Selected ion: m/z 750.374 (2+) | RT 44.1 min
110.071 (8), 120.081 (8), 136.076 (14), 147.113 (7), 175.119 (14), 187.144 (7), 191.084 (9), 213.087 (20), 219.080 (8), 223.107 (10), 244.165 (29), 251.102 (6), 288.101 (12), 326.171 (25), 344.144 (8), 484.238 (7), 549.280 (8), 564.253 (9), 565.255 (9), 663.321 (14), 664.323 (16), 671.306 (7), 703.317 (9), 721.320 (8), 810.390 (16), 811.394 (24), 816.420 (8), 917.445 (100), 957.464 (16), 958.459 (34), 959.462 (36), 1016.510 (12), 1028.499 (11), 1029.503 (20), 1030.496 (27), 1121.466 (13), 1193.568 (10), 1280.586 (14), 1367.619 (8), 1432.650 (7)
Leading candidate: ASPDLVPVGDWTSR
ID confidence: high, 90%
Chemical formula: C66H102N18O22; Theoretical neutral mass: 1498.7416 Da; Bond coverage: 5 of 13; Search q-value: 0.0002; Protein's organism: Bos taurus; Precursor neutral mass: 1498.733 Da; Residues the ladder does not order: A1-L5, P7-V8, G9-D10, W11-S13
What each peak is:
ion	m/z
y1	175.12
y4	549.28
y6	721.32
y8	917.45
y9	1016.51
b5	484.24
y6-H2O	703.32
int PDL	326.17

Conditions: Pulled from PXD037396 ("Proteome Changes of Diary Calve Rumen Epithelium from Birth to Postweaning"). The sample was taken from Bos taurus. For digestion, trypsin was used. Recorded with HCD fragmentation (instrument: Q Exactive HF).